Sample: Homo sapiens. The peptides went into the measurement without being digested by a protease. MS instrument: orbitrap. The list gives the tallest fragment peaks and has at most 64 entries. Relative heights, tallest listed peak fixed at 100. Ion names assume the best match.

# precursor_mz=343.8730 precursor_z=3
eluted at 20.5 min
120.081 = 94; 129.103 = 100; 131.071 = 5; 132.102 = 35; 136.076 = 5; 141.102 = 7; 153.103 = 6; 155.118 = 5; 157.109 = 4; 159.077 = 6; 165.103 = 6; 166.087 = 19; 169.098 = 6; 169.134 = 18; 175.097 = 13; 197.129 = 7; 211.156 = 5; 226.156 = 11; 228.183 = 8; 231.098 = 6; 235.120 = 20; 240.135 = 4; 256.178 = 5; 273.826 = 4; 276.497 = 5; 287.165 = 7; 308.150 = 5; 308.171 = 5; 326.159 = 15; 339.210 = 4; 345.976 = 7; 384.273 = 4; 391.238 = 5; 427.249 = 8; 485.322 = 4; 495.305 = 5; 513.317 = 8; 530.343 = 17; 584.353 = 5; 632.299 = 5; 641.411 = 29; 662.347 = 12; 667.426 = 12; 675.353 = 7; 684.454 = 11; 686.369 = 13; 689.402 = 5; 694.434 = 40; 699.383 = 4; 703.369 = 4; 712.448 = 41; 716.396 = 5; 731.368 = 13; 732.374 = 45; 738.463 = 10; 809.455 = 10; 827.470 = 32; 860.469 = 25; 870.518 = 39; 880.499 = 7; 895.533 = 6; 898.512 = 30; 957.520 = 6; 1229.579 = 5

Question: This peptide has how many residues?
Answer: A total of 9 residues.

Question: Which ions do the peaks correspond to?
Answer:
120.081 b2-NH3(2+)
712.448 b6
694.434 b6-H2O
870.518 a8
132.102 y1
827.470 b7
898.512 b8
641.411 b5
684.454 a6
228.183 a2
513.317 b4
880.499 b8-H2O
256.178 b2
495.305 b4-H2O
485.322 a4
384.273 b3

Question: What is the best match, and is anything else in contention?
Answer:
1) RVKEKADAL - 99%

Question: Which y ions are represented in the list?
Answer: y1.

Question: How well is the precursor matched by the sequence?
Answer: The calculated m/z is 343.8732, so the error is -0.7 ppm.

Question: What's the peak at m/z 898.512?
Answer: m/z 898.512 is labelled b8, which refers to the first 8 residues (RVKEKADA), charge 1+.

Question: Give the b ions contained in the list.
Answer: b2, b3, b4, b5, b6, b7 and b8.